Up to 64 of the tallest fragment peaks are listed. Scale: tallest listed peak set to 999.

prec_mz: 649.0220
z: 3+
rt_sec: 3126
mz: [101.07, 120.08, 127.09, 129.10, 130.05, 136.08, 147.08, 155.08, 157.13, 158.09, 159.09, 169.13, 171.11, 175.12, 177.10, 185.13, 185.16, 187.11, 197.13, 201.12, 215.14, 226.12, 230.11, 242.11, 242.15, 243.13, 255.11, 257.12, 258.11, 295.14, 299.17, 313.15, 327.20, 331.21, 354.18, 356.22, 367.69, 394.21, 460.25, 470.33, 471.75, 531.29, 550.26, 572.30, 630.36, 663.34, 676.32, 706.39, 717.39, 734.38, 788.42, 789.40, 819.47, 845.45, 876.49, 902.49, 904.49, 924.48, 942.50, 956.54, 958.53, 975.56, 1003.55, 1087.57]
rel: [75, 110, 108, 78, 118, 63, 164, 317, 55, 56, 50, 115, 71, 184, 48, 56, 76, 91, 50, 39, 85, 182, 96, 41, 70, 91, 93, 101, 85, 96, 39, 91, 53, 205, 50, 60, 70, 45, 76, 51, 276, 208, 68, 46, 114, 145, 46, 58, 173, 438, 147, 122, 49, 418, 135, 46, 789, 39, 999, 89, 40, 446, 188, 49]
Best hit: RETYLALGVPGASVAEGVR (0.99)
Mods: none
Molecular formula: C85H141N25O27
Monoisotopic mass: 1944.0429 Da
Measured neutral mass: 1944.044 Da
Termini: one end was not made by the enzyme
Order not shown by the fragments: R1-Y4, L7-G8, G17-V18
Annotated peaks: 127.09 internal-PG-CO, 136.08 Imm-Y, 155.08 internal-PG, 157.13 internal-LA-CO, 158.09 y1-NH3, 169.13 internal-VP-CO, 171.11 internal-LG, 175.12 y1, 185.13 internal-LA, 187.11 internal-SV, 197.13 internal-VP, 226.12 internal-PGA, 242.15 internal-ALG, 258.11 internal-AEG, 313.15 internal-PGAS, 331.21 y3, 367.69 b6 2+, 460.25 y4, 471.75 y10 2+, 531.29 y5, 550.26 b4, 630.36 y6, 663.34 b5, 706.39 a6, 717.39 y7, 734.38 b6, 788.42 y8, 845.45 y9, 876.49 a8, 904.49 b8, 924.48 y10-H2O, 942.50 y10, 975.56 a9, 1003.55 b9

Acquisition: The material is from Synechococcus elongatus PCC 7942 = FACHB-805. Experimental condition: strain: PCC 7942; material: isolated thylakoid membranes; genotype: wild type; medium: BG11; treatment: growth light (40 µmol photons m-2 s-1); time: 14 days. The proteins had been digested by trypsin. The measurements were made on Q Exactive.